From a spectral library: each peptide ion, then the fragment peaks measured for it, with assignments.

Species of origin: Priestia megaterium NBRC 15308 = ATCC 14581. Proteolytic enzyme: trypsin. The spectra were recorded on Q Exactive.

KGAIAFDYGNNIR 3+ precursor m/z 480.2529
136.076;1.00 (imm(Y)),120.081;0.50 (b3-H2O++),573.309;0.39 (y5),731.397;0.38,130.065;0.36,175.119;0.31 (y1),159.092;0.21,129.102;0.21
441.281;0.18 (b5),365.701;0.18,516.286;0.15 (y4),846.424;0.12,416.224;0.12,703.375;0.12 (b7),1064.457;0.11,736.373;0.10 (y6)
170.060;0.09,132.081;0.09,214.097;0.09,147.113;0.09,119.049;0.08,556.283;0.08 (y5-NH3),110.072;0.08,235.144;0.08
1251.538;0.07,130.086;0.07,370.244;0.07 (b4),200.139;0.07,402.245;0.07 (y3),413.286;0.06 (a5),251.102;0.06,158.092;0.06 (y1-NH3)
263.103;0.06 (int(FD)),288.203;0.06 (y2),328.198;0.06,257.160;0.05 (b3),143.118;0.05,423.215;0.05,218.150;0.05,712.384;0.05
Estimated probability: 0.99

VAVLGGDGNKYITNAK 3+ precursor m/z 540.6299
279.134;1.00,171.113;0.53 (b2),143.118;0.47 (a2),129.102;0.40 (y1-H2O),1237.618;0.24 (y12),433.240;0.20 (y4),147.113;0.20 (y1),185.165;0.19 (int(VL-CO))
709.388;0.17 (y6),130.086;0.16 (y1-NH3),633.339;0.13,225.159;0.13,270.181;0.13 (b3),201.087;0.11,1350.701;0.11 (y13),218.150;0.10 (y2)
143.082;0.10,216.098;0.09 (int(TN)),171.076;0.09,546.331;0.08,200.139;0.08 (y2-H2O),188.103;0.07 (int(TN-CO)),215.139;0.07 (int(IT)),136.076;0.07 (imm(Y))
129.066;0.07,235.143;0.06,332.192;0.06 (y3),173.092;0.06,1008.545;0.06 (y9),197.129;0.06 (int(IT-H2O)),213.159;0.05 (int(VL)),502.296;0.05
761.428;0.05,962.513;0.05,267.061;0.04,581.807;0.04,1180.590;0.04 (y11),199.072;0.04,315.167;0.04 (y3-NH3),126.055;0.04
Estimated probability: 0.99

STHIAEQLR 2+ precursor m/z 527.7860
110.071;1.00 (imm(H)),616.340;0.64 (y5),129.102;0.48,86.097;0.39 (imm(L/I)),223.155;0.36 (int(HI-CO)),84.081;0.33,729.423;0.27 (y6),290.124;0.21
264.109;0.19,175.119;0.18 (y1),326.146;0.18 (b3),159.113;0.15,171.149;0.11,251.150;0.10 (int(HI)),308.134;0.10 (b3-H2O),101.071;0.09 (imm(Q))
84.045;0.09 (imm(E-H2O)),157.134;0.08,138.066;0.08,136.076;0.08,147.113;0.07,416.259;0.07 (y3),433.743;0.06 (y7++),130.086;0.06
158.092;0.06 (y1-NH3),282.119;0.06,116.071;0.06,143.082;0.06,83.061;0.06,120.081;0.06,178.134;0.06,230.114;0.05
545.303;0.05 (y4),93.045;0.05,271.175;0.05 (y2-NH3),234.098;0.04,98.060;0.04,329.144;0.04 (int(AEQ)),115.087;0.04,239.115;0.03 (int(TH))
Estimated probability: 0.99